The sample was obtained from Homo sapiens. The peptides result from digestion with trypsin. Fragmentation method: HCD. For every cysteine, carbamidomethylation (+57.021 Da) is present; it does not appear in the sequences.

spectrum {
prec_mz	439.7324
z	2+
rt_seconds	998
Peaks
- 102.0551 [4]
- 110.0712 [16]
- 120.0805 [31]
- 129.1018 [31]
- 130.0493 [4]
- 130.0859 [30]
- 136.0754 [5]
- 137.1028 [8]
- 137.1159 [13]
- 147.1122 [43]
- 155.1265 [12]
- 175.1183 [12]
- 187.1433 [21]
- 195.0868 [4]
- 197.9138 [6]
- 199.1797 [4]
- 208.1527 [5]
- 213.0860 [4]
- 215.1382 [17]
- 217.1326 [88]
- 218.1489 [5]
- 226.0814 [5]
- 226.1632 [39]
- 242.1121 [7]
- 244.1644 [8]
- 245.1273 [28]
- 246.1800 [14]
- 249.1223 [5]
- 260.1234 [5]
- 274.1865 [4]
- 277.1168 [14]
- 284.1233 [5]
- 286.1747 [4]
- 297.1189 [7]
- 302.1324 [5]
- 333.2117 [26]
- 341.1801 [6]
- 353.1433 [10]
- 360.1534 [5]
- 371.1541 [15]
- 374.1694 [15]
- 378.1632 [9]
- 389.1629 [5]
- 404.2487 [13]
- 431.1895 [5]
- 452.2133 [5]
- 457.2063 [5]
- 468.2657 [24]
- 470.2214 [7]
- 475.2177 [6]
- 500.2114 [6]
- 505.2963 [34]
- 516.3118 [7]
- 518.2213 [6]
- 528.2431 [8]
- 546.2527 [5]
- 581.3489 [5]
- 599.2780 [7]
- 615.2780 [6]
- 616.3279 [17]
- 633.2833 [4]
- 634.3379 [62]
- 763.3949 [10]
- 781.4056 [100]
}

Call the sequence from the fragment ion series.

At charge 2+, a precursor m/z of 439.7324 gives a neutral mass of 877.450 Da.

y ladder, read from the C-terminal end, beginning with water plus a proton (19.018):
y1 147.1122: +128.0944 = K
y2 246.1800: +99.0678 = V
y3 333.2117: +87.0317 = S
y4 404.2487: +71.0370 = A
y5 505.2963: +101.0476 = T
y6 634.3379: +129.0416 = E
y7 781.4056: +147.0677 = F
Taking the last y ion from MH+ leaves 97.05 = P

b ladder as read from the N-terminus, with a proton (1.007) as the base:
b2 245.1273: +244.1200 = a gap that could be F + P, or L/I + M
b3 374.1694: +129.0421 = E
b4 475.2177: +101.0483 = T
b5 546.2527: +71.0350 = A
b6 633.2833: +87.0306 = S
From the final b ion to the whole peptide (MH+ minus water): 227.16 = a gap that could be K + V

The spectrum matches PFETASVK, whose calculated mass is 877.455 Da.

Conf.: 99%
Peak assignments:
ion	m/z
imm(E)	102.0551
imm(F)	120.0805
y1-H2O	129.1018
y1-NH3	130.0859
y1	147.1122
a2	217.1326
internal TAS-H2O	242.1121
b2	245.1273
y2	246.1800
internal FE-CO	249.1223
internal TAS	260.1234
internal FE	277.1168
internal ETA-H2O	284.1233
internal ETA	302.1324
y3	333.2117
internal FET-H2O	360.1534
b3	374.1694
internal FET	378.1632
internal ETAS	389.1629
y4	404.2487
b4-H2O	457.2063
b4	475.2177
y5	505.2963
b5-H2O	528.2431
b5	546.2527
b6-H2O	615.2780
y6-H2O	616.3279
b6	633.2833
y6	634.3379
y7-H2O	763.3949
y7	781.4056